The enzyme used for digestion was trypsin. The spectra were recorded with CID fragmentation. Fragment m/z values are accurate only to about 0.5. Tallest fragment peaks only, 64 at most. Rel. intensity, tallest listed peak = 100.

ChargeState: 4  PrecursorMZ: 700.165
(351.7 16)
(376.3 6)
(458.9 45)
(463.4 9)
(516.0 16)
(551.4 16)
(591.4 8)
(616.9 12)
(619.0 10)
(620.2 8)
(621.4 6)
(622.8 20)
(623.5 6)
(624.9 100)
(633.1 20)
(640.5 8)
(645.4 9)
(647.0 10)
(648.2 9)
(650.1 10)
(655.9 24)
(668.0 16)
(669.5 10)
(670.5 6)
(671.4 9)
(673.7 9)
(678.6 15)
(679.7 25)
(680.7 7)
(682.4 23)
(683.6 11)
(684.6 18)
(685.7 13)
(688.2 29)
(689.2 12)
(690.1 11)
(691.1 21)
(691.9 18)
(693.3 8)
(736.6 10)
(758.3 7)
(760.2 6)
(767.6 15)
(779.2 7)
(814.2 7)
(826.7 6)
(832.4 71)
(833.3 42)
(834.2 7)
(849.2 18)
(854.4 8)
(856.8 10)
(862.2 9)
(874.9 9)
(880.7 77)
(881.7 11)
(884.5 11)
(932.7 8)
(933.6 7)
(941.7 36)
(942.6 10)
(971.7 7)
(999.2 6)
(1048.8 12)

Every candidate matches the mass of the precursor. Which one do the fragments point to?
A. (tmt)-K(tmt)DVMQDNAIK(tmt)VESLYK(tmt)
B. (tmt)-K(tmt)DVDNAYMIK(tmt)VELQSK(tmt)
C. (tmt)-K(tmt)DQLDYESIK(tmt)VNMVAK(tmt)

(tmt)-K(tmt)DVDNAYMIK(tmt)VELQSK(tmt), labeled B.

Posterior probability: 99%
Annotation: 458.9 [b4(2+)] | 941.7 [y12(2+)] | 633.1 [b7(2+)] | 849.2 [y10(2+)] | 551.4 [b6(2+)] | 516.0 [b5(2+)] | 351.7 [b2(2+)] | 767.6 [y9(2+)] | 1048.8 [y14(2+)] | 884.5 [y11(2+)] | 463.4 [y2] | 932.7 [y6 or y12-18(2+)] | 591.4 [y3] | 999.2 [y13(2+)] | 376.3 [y1]